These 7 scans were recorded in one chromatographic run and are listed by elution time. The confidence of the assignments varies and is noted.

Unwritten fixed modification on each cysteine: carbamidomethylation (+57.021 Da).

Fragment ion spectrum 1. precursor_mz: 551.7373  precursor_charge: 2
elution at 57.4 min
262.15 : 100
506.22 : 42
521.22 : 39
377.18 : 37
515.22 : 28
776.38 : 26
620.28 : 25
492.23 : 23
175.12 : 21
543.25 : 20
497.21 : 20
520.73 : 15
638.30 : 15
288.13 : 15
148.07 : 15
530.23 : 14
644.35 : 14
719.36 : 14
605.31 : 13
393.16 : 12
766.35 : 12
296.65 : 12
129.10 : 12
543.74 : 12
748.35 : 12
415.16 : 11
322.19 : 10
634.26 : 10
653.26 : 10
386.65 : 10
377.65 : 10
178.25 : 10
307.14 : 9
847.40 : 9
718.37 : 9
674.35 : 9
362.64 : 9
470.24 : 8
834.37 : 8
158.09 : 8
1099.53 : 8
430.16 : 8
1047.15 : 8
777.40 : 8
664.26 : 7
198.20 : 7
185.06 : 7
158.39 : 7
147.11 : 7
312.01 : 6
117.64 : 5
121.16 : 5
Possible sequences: unidentified
Neutral mass: 1101.460 Da

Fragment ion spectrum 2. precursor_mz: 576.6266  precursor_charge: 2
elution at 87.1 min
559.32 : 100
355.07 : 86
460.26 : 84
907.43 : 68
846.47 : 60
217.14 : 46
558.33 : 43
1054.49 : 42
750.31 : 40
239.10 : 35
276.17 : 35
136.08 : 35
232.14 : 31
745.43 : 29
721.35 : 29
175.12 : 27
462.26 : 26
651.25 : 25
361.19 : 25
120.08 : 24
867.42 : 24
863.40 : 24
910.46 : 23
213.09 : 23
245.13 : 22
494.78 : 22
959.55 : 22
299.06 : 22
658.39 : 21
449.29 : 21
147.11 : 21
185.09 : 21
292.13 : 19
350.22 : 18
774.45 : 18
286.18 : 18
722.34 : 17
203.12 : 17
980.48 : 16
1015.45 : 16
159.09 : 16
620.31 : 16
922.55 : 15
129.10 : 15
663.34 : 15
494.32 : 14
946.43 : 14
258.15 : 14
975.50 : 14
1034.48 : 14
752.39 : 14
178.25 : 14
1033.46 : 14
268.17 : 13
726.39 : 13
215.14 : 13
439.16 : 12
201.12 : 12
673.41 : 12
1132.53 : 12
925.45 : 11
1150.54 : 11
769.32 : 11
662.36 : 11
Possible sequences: no peptide assigned
Neutral mass: 1151.239 Da

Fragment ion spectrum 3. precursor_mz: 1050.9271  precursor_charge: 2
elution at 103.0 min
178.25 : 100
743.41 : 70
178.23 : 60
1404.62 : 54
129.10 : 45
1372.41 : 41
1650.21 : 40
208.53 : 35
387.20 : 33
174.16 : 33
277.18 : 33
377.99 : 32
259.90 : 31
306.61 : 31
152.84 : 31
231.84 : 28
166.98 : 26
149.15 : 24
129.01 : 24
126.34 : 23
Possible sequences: none found
Neutral mass: 2099.840 Da

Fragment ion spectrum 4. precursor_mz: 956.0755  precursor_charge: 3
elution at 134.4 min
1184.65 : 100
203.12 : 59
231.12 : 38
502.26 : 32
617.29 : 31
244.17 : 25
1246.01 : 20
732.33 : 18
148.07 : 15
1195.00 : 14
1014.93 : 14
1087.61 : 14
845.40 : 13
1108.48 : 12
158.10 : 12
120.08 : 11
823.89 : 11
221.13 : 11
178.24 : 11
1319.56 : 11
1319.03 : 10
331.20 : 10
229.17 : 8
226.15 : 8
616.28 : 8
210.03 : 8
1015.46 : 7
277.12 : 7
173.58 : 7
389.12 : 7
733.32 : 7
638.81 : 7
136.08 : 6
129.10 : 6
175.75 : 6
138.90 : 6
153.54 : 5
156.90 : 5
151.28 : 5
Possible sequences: no reliable match
Neutral mass: 2865.205 Da

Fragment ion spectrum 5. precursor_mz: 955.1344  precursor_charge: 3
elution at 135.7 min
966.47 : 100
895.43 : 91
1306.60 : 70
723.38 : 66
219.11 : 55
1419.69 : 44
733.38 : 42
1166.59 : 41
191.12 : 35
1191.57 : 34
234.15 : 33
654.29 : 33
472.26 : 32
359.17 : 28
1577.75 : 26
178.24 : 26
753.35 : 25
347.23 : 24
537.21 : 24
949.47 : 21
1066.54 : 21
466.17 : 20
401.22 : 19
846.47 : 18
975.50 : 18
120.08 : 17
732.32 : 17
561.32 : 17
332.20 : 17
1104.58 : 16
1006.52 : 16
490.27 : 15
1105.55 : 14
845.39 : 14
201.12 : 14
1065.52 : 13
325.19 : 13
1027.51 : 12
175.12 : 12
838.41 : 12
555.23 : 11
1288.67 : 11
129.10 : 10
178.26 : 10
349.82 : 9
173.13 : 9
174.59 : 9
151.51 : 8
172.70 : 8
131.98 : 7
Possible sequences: no reliable match
Neutral mass: 2862.381 Da
Some peaks fit a peptide that may have been co-isolated: AFLSAIDSEEIGDDVISK (2+), giving b2+ 219.11, y2+ 234.15, b3+ 332.20, y3+ 347.23, y5+ 561.32, y7+ 733.38, y9+ 975.50, y11+ 1191.57, y12+ 1306.60, y13+ 1419.69, y15+ 1577.75

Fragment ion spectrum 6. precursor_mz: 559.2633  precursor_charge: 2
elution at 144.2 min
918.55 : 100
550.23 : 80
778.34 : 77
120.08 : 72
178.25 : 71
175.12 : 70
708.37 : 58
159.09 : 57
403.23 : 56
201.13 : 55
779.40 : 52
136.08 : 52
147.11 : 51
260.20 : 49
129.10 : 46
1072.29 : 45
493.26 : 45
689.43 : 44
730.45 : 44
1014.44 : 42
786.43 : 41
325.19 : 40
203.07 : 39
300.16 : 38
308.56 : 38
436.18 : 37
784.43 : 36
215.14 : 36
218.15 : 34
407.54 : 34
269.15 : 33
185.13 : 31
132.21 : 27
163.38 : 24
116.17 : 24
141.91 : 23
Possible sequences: unknown
Neutral mass: 1116.512 Da

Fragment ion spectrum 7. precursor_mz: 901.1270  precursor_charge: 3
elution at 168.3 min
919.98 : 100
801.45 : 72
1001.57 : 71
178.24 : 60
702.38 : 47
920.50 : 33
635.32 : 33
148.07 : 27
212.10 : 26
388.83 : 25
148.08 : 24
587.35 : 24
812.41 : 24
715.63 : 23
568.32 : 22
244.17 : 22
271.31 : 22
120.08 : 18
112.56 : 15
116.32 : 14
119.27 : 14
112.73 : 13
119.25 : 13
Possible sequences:
- DLPNYLFPPINESEASIVDIEAVR: 0.60
Neutral mass: 2700.359 Da
Peak annotations:
919.98 : 100 <y17++>
801.45 : 72 <y7+>
1001.57 : 71 <y9+>
178.24 : 60 <unknown>
702.38 : 47 <y6+>
920.50 : 33 <unknown>
635.32 : 33 <internal PNYLF>
148.07 : 27 <unknown>
212.10 : 26 <internal PN>
388.83 : 25 <unknown>
148.08 : 24 <unknown>
587.35 : 24 <y5+>
812.41 : 24 <unknown>
715.63 : 23 <unknown>
568.32 : 22 <unknown>
244.17 : 22 <unknown>
271.31 : 22 <unknown>
120.08 : 18 <imm. F>
112.56 : 15 <unknown>
116.32 : 14 <unknown>
119.27 : 14 <unknown>
112.73 : 13 <unknown>
119.25 : 13 <unknown>

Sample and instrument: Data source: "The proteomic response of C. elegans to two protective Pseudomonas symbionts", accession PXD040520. The sample under study is from Caenorhabditis elegans. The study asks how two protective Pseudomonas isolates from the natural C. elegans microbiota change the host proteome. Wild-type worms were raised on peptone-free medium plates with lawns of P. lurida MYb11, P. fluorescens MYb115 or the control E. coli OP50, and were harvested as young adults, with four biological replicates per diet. Proteolysis: trypsin. Tandem mass spectra were obtained on Orbitrap Fusion Lumos by means of HCD fragmentation.